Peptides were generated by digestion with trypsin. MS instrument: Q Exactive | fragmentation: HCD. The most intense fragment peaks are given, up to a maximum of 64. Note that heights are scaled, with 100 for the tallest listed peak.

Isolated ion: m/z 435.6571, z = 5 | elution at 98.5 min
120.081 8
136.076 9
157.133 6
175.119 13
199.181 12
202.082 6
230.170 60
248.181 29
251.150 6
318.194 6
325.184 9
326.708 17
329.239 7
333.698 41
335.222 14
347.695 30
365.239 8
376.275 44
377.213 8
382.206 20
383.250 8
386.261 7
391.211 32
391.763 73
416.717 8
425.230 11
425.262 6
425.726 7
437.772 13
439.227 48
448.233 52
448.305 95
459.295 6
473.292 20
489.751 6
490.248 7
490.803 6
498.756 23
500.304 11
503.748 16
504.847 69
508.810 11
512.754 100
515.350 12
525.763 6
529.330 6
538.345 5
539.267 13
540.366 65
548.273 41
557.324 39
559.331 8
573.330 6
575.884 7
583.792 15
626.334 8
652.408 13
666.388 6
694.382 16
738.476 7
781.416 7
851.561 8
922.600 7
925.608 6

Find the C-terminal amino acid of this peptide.
Lysine (K)

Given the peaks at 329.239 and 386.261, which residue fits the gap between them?
Here the gap is 57.022, a match for glycine (G) with its residue mass of 57.021.

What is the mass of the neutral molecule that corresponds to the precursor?
Using (m/z − 1.00728) × 5, the mass is 2173.249 Da.

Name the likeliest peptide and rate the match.
[TMT6plex]-VGNGHSNEAALILHRK[TMT6plex]
Estimated confidence: almost certain, 99%

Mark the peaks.
y1 376.275, y3++ 335.222, y4++ 391.763, y5++ 448.305, y6++ 504.847, y7++ 540.366, y8++ 575.884, b1 329.239, b2 386.261, b3 500.304, b4 557.324, b5 694.382, b5++ 347.695, b6 781.416, b6++ 391.211, b7++ 448.233, b8++ 512.754, b9++ 548.273, b10++ 583.792, y2-NH3 515.350, y3-NH3 652.408, y3-NH3++ 326.708, y4-NH3++ 383.250, b6-H2O++ 382.206, b7-H2O++ 439.227, b8-H2O++ 503.748, b9-H2O++ 539.267, a4 529.330, a5 666.388, int SN 202.082, int LH 251.150, cleaved tag 230.170

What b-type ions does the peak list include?
b1, b2, b3, b4, b5, b6, b7, b8, b9 and b10.

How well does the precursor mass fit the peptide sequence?
Taking 435.6570 as the calculated m/z, the error equals +0.3 ppm.

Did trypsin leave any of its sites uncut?
1, namely after R15.